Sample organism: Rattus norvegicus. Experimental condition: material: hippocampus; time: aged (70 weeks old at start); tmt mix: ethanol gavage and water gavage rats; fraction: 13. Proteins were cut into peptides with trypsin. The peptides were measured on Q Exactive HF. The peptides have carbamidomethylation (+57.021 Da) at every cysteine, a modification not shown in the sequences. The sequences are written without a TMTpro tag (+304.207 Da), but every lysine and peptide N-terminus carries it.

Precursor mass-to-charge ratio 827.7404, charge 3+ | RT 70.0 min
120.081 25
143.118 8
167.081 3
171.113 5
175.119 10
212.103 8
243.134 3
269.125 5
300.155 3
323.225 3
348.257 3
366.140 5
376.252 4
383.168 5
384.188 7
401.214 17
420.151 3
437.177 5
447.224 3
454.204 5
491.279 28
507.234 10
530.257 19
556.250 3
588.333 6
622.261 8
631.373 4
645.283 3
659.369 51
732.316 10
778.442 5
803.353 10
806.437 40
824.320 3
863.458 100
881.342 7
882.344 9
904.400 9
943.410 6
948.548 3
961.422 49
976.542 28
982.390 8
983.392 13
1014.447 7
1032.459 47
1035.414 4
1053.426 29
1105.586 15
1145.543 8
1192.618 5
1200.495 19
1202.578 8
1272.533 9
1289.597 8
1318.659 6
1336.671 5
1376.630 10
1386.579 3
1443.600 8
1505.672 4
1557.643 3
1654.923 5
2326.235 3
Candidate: ADPAFGLESSGIAGTASDEPER [very high]
Mods: only the fixed ones; Calculated monoisotopic mass: 2480.1992 Da; Precursor mass error: +0.1 ppm; Intensity explained: 75%; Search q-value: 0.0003; Precursor neutral mass: 2480.199 Da
Peaks accounted for: 175.119 (y1), 401.214 (y3), 530.257 (y4), 645.283 (y5), 732.316 (y6), 803.353 (y7), 904.400 (y8), 961.422 (y9), 1032.459 (y10), 1145.543 (y11), 1289.597 (y13), 1376.630 (y14), 1505.672 (y15), 376.252 (b1), 491.279 (b2), 588.333 (b3), 659.369 (b4), 806.437 (b5), 863.458 (b6), 976.542 (b7), 1105.586 (b8), 1192.618 (b9), 1336.671 (b11), 384.188 (y3-NH3), 943.410 (y9-H2O), 1014.447 (y10-H2O), 1318.659 (b11-H2O), 348.257 (a1), 631.373 (a4), 778.442 (a5), 948.548 (a7), 143.118 (internal GL-CO), 171.113 (internal GL), 243.134 (internal LE), 300.155 (internal GLE), 447.224 (internal FGLE), 120.081 (immonium F)